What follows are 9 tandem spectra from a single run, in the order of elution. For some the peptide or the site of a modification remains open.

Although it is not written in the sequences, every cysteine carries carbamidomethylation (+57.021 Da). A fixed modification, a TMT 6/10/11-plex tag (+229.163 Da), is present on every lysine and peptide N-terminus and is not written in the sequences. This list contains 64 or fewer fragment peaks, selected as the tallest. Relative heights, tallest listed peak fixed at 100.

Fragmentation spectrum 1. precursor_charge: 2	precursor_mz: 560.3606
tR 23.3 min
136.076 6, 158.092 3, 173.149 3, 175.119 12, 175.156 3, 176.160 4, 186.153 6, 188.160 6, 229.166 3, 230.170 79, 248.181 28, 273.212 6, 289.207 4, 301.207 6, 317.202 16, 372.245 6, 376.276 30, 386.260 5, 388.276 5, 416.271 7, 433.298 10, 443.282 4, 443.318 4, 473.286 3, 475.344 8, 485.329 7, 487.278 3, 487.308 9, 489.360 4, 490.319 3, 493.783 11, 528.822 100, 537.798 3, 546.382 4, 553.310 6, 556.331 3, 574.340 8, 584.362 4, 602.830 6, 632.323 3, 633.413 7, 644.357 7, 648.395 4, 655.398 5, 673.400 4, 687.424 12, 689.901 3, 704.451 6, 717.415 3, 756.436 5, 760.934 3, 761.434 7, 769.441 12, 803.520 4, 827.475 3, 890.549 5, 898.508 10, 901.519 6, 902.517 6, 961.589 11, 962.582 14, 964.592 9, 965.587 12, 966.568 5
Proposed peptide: SVASLGK [0.90]
PTMs: only the fixed ones
Theoretical neutral mass: 1118.7065 Da
Precursor error: +0.1 ppm
Organism: Rattus norvegicus
Residues the ladder does not order: none
Assigned peaks: 230.170 (whole tag); 289.207 (a1); 317.202 (b1); 376.276 (y1); 388.276 (a2); 416.271 (b2); 433.298 (y2); 487.308 (b3); 546.382 (y3); 556.331 (b4-H2O); 574.340 (b4); 633.413 (y4); 687.424 (b5); 704.451 (y5); 803.520 (y6)

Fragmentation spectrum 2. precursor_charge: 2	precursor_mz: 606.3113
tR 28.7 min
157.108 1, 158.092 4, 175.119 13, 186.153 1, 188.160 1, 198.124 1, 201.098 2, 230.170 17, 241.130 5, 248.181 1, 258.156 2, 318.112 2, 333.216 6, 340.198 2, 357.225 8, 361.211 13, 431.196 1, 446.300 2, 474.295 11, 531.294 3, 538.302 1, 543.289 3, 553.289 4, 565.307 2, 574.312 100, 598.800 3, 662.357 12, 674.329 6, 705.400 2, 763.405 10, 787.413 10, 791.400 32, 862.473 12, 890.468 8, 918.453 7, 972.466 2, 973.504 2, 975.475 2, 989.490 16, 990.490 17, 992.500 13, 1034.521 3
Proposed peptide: MLMGEVM(ox)R [0.99]
PTMs: oxidation on M7
Theoretical neutral mass: 1210.6075 Da
Precursor error: +0.4 ppm
Organism: Rattus norvegicus
Residues the ladder does not order: M3-G4
Assigned peaks: 157.108 (y1-H2O); 158.092 (y1-NH3); 175.119 (y1); 230.170 (whole tag); 258.156 (y2-CH4SO); 318.112 (MGE internal); 333.216 (a1); 357.225 (y3-CH4SO); 361.211 (b1); 431.196 (LMGE internal); 446.300 (a2); 474.295 (b2); 543.289 (y5-CH4SO); 574.312 (prec-CH4SO^2+); 662.357 (b4); 674.329 (y6-CH4SO); 763.405 (a5); 787.413 (y7-CH4SO); 791.400 (b5); 862.473 (a6); 890.468 (b6); 973.504 (b7-CH4SO)

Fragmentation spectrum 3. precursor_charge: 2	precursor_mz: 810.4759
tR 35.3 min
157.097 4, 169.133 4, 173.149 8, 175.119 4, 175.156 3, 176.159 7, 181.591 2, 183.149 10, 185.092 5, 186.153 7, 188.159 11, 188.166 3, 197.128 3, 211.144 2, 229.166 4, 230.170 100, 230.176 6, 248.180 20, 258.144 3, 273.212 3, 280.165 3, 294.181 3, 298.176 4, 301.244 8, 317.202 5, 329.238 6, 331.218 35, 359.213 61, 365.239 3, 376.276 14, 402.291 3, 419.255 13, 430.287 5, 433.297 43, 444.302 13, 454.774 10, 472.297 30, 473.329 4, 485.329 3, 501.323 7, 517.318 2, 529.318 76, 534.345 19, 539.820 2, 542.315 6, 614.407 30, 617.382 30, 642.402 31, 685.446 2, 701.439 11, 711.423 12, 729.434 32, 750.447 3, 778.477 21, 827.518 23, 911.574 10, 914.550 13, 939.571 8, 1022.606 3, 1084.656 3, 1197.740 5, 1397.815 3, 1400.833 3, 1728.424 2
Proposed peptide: ELGISPIM(ox)TGK [0.99]
PTMs: oxidation on M8
Theoretical neutral mass: 1618.9370 Da
Precursor error: +0.2 ppm
Organism: Rattus norvegicus
Residues the ladder does not order: P6-I7
Assigned peaks: 157.097 (SP-CO internal); 183.149 (PI-CO internal); 185.092 (SP internal); 211.144 (PI internal); 230.170 (whole tag); 258.144 (GIS internal); 280.165 (ISP-H2O internal); 298.176 (ISP internal); 331.218 (a1); 359.213 (b1); 376.276 (y1); 433.297 (y2); 444.302 (a2); 472.297 (b2); 501.323 (a3); 517.318 (y3-NH3); 529.318 (b3); 534.345 (y3); 614.407 (a4); 617.382 (y4-CH4SO); 642.402 (b4); 701.439 (a5); 711.423 (b5-H2O); 729.434 (b5); 778.477 (prec-CH4SO^2+); 827.518 (y6-CH4SO); 911.574 (a7); 914.550 (y7-CH4SO); 939.571 (b7); 1022.606 (b8-CH4SO); 1084.656 (y9-CH4SO); 1197.740 (y10-CH4SO)

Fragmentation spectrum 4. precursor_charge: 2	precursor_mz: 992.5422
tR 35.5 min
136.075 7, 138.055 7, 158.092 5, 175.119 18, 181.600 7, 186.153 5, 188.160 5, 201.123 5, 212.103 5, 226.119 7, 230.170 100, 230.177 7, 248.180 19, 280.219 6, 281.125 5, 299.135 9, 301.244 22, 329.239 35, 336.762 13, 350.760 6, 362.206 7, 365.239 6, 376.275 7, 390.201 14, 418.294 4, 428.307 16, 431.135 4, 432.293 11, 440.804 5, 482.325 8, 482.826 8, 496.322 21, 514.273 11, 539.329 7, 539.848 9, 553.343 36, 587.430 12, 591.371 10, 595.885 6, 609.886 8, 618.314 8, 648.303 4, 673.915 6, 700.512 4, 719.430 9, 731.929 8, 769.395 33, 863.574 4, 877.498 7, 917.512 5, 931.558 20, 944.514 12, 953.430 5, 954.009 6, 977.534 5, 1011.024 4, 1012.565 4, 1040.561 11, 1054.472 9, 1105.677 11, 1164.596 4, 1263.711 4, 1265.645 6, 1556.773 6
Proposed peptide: VVYQTGYPNSIVSTAR [0.85]
PTMs: only the fixed ones
Theoretical neutral mass: 1983.0628 Da
Precursor error: +3.5 ppm
Organism: Rattus norvegicus
Residues the ladder does not order: P8-A15
Assigned peaks: 136.075 (imm(Y)); 158.092 (y1-NH3); 175.119 (y1); 230.170 (whole tag); 281.125 (PNS-H2O internal); 299.135 (PNS internal); 301.244 (a1); 329.239 (b1); 428.307 (b2); 591.371 (b3); 719.430 (b4); 877.498 (b6); 944.514 (y9); 1012.565 (a7); 1040.561 (b7); 1164.596 (y11); 1265.645 (y12); 1556.773 (y14)

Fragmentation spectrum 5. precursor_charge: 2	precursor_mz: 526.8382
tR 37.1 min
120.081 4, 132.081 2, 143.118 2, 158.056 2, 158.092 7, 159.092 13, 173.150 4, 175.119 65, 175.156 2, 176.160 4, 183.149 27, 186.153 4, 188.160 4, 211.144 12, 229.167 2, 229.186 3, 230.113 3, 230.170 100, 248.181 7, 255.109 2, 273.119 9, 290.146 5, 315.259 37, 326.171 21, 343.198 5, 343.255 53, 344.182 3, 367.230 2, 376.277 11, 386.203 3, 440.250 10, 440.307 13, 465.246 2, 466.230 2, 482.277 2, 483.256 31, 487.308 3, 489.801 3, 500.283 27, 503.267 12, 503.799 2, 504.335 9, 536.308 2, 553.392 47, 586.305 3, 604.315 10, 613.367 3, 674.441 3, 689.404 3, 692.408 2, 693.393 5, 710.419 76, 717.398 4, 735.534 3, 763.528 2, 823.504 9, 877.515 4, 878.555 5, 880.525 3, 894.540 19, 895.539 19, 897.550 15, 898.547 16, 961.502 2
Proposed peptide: LPIPIDR [0.80]
Assigned peaks: 158.092 (y1-NH3); 175.119 (y1); 183.149 (PI-CO internal); 211.144 (PI internal); 230.170 (whole tag); 273.119 (y2-NH3); 290.146 (y2); 315.259 (a1); 326.171 (PID internal); 343.255 (b1); 386.203 (y3-NH3); 440.307 (b2); 482.277 (y4-H2O); 483.256 (y4-NH3); 500.283 (y4); 536.308 (PIPID internal); 553.392 (b3); 613.367 (y5); 692.408 (y6-H2O); 693.393 (y6-NH3); 710.419 (y6); 735.534 (a5); 763.528 (b5); 878.555 (b6)

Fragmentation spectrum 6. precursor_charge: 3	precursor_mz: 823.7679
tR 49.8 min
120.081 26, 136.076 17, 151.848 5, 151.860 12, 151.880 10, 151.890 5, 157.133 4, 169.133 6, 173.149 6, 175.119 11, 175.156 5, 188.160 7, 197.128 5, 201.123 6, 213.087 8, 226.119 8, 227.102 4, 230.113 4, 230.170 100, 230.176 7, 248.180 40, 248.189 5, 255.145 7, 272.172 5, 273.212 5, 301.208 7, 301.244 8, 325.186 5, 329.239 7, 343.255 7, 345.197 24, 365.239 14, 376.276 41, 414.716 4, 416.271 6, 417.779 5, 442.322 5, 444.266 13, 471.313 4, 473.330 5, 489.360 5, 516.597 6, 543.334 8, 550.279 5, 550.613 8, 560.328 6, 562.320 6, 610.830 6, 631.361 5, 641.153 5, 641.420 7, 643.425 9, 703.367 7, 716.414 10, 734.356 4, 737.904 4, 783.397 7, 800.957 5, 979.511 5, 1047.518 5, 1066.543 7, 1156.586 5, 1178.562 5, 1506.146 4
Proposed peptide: DVVCYLSLMETGRPQDK [0.90]
PTMs: only the fixed ones
Theoretical neutral mass: 2468.2809 Da
Precursor error: +0.4 ppm
Organism: Rattus norvegicus
Residues the ladder does not order: Y5-L6, L8-R13, P14-D16
Assigned peaks: 136.076 (imm(Y)); 230.170 (whole tag); 345.197 (b1); 376.276 (y1); 416.271 (a2); 444.266 (b2); 543.334 (b3); 703.367 (b4); 716.414 (y4); 979.511 (b6); 1047.518 (b16^2+); 1066.543 (b7)

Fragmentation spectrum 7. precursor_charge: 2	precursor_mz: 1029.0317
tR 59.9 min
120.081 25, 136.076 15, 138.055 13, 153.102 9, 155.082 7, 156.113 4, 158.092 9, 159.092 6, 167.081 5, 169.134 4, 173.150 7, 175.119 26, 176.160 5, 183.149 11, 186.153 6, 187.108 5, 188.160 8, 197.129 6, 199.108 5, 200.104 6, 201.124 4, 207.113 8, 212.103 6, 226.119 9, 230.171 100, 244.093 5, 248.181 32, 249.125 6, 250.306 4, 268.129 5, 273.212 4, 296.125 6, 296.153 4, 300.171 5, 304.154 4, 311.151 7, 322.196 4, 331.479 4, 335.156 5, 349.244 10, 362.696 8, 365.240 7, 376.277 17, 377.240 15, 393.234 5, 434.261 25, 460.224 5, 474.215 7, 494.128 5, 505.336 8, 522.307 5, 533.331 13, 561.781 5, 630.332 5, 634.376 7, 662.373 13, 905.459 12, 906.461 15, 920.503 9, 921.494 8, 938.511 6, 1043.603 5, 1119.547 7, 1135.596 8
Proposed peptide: FGVEQDVDM(ox)VFASVIR [0.80]
Assigned peaks: 120.081 (imm(F)); 158.092 (y1-NH3); 175.119 (y1); 230.171 (whole tag); 349.244 (a1); 377.240 (b1); 434.261 (b2); 505.336 (a3); 533.331 (b3); 634.376 (a4); 662.373 (b4); 905.459 (b6); 920.503 (y8-H2O); 921.494 (y8-NH3); 938.511 (y8); 1119.547 (b8)

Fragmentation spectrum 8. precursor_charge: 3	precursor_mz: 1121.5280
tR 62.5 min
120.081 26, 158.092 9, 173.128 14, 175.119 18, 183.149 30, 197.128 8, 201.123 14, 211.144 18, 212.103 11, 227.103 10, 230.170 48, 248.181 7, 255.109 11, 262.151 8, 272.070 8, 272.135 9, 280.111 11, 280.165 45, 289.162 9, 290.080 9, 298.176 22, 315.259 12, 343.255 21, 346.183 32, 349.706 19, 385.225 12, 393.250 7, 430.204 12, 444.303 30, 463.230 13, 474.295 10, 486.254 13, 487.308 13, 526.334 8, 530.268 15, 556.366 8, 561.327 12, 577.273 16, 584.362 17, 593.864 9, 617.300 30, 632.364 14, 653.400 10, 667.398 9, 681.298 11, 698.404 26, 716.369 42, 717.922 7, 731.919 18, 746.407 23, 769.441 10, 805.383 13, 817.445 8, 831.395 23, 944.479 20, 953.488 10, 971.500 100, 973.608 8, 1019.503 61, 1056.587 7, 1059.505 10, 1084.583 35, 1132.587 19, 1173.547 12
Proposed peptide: LMSANASDLPLSIECFM(ox)NDIDVSGTM(ox)NR [0.90]
PTMs: oxidation on M17 and oxidation on M26
Theoretical neutral mass: 3361.5501 Da
Precursor error: +3.6 ppm
Organism: Rattus norvegicus
Residues the ladder does not order: S7-D8, P10-V22, S23-M26
Assigned peaks: 120.081 (imm(F)); 158.092 (y1-NH3); 175.119 (y1); 230.170 (whole tag); 272.135 (y2-NH3); 280.165 (PLS-H2O internal); 289.162 (y2); 298.176 (PLS internal); 315.259 (a1); 343.255 (b1); 474.295 (b2); 530.268 (y5-CH4SO); 561.327 (b3); 617.300 (y6-CH4SO); 632.364 (b4); 681.298 (y6); 716.369 (y7-CH4SO); 746.407 (b5); 817.445 (b6); 831.395 (y8-CH4SO); 944.479 (y9-CH4SO); 1019.503 (b8); 1059.505 (y10-CH4SO); 1132.587 (b9); 1173.547 (y11-CH4SO)

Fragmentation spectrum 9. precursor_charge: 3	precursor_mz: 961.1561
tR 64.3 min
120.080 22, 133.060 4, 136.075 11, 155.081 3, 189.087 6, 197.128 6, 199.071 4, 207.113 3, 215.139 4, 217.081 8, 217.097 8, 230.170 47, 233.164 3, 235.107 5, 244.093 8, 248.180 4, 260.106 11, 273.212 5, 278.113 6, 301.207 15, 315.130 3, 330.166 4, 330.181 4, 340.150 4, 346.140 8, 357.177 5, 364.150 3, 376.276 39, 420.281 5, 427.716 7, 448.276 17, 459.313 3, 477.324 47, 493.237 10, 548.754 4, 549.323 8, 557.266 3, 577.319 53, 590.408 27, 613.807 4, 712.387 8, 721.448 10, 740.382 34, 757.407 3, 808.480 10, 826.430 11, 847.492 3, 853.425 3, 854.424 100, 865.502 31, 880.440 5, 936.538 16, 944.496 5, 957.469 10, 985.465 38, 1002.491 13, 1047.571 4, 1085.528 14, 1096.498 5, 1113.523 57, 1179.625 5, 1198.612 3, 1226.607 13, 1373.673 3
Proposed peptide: AFEYNMQIFSELDQAGSMLTK [0.99]
PTMs: only the fixed ones
Theoretical neutral mass: 2880.4443 Da
Precursor error: +0.7 ppm
Organism: Rattus norvegicus
Residues the ladder does not order: S10-L12, D13-Q14
Assigned peaks: 120.080 (imm(F)); 136.075 (imm(Y)); 189.087 (SE-CO internal); 197.128 (LT-H2O internal); 199.071 (SE-H2O internal); 207.113 (FS-CO internal); 215.139 (LT internal); 217.081 (SE internal); 217.097 (FS-H2O internal); 230.170 (whole tag); 235.107 (FS internal); 244.093 (DQ internal); 260.106 (MQ internal); 273.212 (a1); 278.113 (YN internal); 301.207 (b1); 315.130 (DQA internal); 330.166 (SEL internal); 346.140 (FSE-H2O internal); 357.177 (LDQ internal); 364.150 (FSE internal); 376.276 (y1); 420.281 (a2); 448.276 (b2); 459.313 (y2-H2O); 477.324 (y2); 549.323 (a3); 577.319 (b3); 590.408 (y3); 712.387 (a4); 721.448 (y4); 740.382 (b4); 808.480 (y5); 826.430 (a5); 847.492 (y6-H2O); 854.424 (b5); 865.502 (y6); 936.538 (y7); 957.469 (a6); 985.465 (b6); 1047.571 (y8-NH3); 1085.528 (a7); 1096.498 (b7-NH3); 1113.523 (b7); 1179.625 (y9); 1198.612 (a8); 1226.607 (b8); 1373.673 (b9)

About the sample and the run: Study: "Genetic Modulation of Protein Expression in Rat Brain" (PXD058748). The specimen is from Rattus norvegicus. Experimental condition: material: whole brain. Enzyme: trypsin. The measurements used Orbitrap Fusion as the mass spectrometer and HCD for fragmentation.